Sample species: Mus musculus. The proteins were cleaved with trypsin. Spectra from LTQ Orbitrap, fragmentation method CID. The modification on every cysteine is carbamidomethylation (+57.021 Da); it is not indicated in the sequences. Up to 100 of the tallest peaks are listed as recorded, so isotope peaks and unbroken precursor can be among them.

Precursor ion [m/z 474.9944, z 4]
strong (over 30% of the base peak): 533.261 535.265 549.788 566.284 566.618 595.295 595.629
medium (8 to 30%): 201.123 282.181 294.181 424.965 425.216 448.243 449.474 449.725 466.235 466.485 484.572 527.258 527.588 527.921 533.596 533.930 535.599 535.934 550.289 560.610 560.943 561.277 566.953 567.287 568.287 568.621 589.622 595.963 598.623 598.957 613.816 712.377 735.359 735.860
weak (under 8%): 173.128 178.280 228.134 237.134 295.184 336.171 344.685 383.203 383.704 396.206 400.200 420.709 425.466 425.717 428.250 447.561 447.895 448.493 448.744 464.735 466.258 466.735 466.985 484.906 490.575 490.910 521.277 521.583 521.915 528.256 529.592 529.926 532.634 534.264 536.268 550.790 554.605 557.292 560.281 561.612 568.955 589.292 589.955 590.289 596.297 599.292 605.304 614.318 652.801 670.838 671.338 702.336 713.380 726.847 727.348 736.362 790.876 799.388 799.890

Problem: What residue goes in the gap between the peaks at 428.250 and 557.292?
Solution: A difference of 129.042 is observed; it matches glutamate (E), residue mass 129.043.

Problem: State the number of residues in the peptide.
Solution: 16 residues in total.

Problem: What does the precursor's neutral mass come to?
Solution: 1895.948 Da, calculated as (m/z − 1.00728) × 4.

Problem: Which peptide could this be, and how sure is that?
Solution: {"LSVQENQGLHPERDFK": "high, 99%"}

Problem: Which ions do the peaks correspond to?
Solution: 294.181 [y2 +FK], 396.206 [y6^2], 464.735 [y7^2 +H], 521.277 [y8^2 +L], 549.788 [y9^2 +G], 613.816 [y10^2 +Q], 670.838 [y11^2 +N], 447.561 [y11^3], 735.359 [y12^2 +E], 490.575 [y12^3], 533.261 [y13^3 +Q], 400.200 [y13^4], 566.284 [y14^3 +V], 424.965 [y14^4], 595.295 [y15^3 +S], 201.123 [b2 +LS], 428.250 [b4 +VQ], 557.292 [b5 +E], 799.388 [b7 +NQ], 535.265 [b14^3], 605.304 [y10-NH3^2], 726.847 [y12-NH3^2], 790.876 [y13-NH3^2], 282.181 [b3-H2O], 173.128 [a2], 228.134 [internal VQ], 383.203 [internal PER], 295.184 [y2 13C], 425.216 [y14^4 13C], 425.466 [y14^4 13C2], 425.717 [y14^4 13C3], 447.895 [y11^3 13C], 490.910 [y12^3 13C], 533.596 [y13^3 13C], 533.930 [y13^3 13C2], 534.264 [y13^3 13C3], 535.599 [b14^3 13C], 535.934 [b14^3 13C2], 536.268 [b14^3 13C3], 550.289 [y9^2 13C], 550.790 [y9^2 13C2], 566.618 [y14^3 13C], 566.953 [y14^3 13C2], 567.287 [y14^3 13C3], 595.629 [y15^3 13C], 595.963 [y15^3 13C2], 596.297 [y15^3 13C3], 614.318 [y10^2 13C], 671.338 [y11^2 13C], 727.348 [y12-NH3^2 13C], 735.860 [y12^2 13C], 736.362 [y12^2 13C2]